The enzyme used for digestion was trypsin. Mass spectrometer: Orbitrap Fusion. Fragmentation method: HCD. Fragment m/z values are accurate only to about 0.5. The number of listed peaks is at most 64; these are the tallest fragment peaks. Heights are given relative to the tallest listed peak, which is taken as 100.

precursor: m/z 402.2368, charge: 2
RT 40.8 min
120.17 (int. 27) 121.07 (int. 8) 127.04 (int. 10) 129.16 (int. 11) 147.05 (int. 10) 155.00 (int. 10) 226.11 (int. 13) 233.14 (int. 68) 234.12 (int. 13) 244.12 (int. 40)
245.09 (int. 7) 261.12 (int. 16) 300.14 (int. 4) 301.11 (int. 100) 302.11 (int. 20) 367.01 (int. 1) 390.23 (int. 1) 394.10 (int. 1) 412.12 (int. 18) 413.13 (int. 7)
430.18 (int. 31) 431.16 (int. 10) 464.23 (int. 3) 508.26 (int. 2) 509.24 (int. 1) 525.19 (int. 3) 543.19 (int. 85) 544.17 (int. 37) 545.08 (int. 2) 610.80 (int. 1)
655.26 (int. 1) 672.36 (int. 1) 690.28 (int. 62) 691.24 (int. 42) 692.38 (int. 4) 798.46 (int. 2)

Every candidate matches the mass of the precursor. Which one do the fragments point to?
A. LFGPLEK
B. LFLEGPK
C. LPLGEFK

Option B. Counting the matched b and y ions gives 5 for A, 7 for B and 2 for C.

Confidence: 0.99
Labelled peaks:
| m/z | ion |
|---|---|
| 147.05 | y1 +K |
| 244.12 | y2 +P |
| 301.11 | y3 +G |
| 430.18 | y4 +E |
| 543.19 | y5 +L |
| 690.28 | y6 +F |
| 261.12 | b2 +LF |
| 129.16 | y1-H2O |
| 226.11 | y2-H2O |
| 412.12 | y4-H2O |
| 525.19 | y5-H2O |
| 672.36 | y6-H2O |
| 233.14 | a2 |
| 120.17 | imm(F) |
| 431.16 | y4 isotope |
| 544.17 | y5 isotope |